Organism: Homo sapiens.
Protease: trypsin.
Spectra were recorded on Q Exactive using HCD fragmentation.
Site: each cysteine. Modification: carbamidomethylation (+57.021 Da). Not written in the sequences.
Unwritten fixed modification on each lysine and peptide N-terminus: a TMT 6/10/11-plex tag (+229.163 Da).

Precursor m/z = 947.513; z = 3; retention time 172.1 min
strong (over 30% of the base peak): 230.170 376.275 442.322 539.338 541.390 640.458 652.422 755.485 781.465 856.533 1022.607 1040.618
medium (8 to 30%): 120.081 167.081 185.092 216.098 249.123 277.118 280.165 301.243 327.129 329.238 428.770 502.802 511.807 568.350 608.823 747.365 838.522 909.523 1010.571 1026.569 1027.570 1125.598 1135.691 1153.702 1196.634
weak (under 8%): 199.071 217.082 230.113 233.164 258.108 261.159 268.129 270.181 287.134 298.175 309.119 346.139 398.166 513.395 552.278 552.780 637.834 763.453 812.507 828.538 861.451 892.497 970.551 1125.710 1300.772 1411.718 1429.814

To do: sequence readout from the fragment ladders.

The precursor has m/z 947.513 and charge 3+, which gives a neutral mass of 2839.517 Da.

The y ions, taken from the C-terminus, build up from water plus a proton (19.018):
y1 376.275: +357.257 = K(+229.16)
y2 539.338: +163.063 = Y
y3 652.422: +113.084 = L/I
y4 781.465: +129.043 = E
y5 909.523: +128.058 = Q
y6 1010.571: +101.048 = T
y7 1125.598: +115.027 = D
y8 1196.634: +71.036 = A
y10 1411.718: +215.084 = a gap (could be N + T, or Q + S, in either order)
Last y -> MH+ (whole peptide): 1428.81 = residues not identified by this step

The b ladder begins at 1.007 (a proton) and is read from the N-terminus:
b1 329.238: +328.231 = V with the terminal +229.16
b2 442.322: +113.084 = L/I
b3 541.390: +99.068 = V
b4 640.458: +99.068 = V
b5 755.485: +115.027 = D
b6 856.533: +101.048 = T
b8 1040.618: +184.085 = a gap (could be P + S, in either order)
b9 1153.702: +113.084 = L/I
b10 1300.772: +147.070 = F
b11 1429.814: +129.042 = E

Partial sequence: VLVVDT[184.085 Da]LFE[215.084 Da]ADTQELYK. L stands for leucine or isoleucine, which have the same mass.

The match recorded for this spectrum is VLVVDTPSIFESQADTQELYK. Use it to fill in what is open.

- PS: calculated 184.085, observed 184.085
- SQ: calculated 215.091, observed 215.084
Its calculated mass is 2839.526 Da, and the precursor gives 2839.517.

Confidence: 99%
Fragment assignments: 120.081: imm F; 167.081: int PS-H2O; 185.092: int PS; 199.071: int DT-H2O; 216.098: int SQ; 217.082: int DT; 230.113: int TQ; 230.170: intact tag; 233.164: int IF-CO; 249.123: int FE-CO; 258.108: int QE; 261.159: int IF; 277.118: int FE; 280.165: int PSI-H2O; 287.134: int SQA; 298.175: int PSI; 301.243: a1; 329.238: b1; 376.275: y1; 442.322: b2; 513.395: a3; 539.338: y2; 541.390: b3; 640.458: b4; 652.422: y3; 755.485: b5; 763.453: y4-H2O; 781.465: y4; 828.538: a6; 838.522: b6-H2O; 856.533: b6; 892.497: y5-NH3; 909.523: y5; 1010.571: y6; 1022.607: b8-H2O; 1040.618: b8; 1125.598: y7; 1125.710: a9; 1135.691: b9-H2O; 1153.702: b9; 1196.634: y8; 1300.772: b10; 1411.718: y10; 1429.814: b11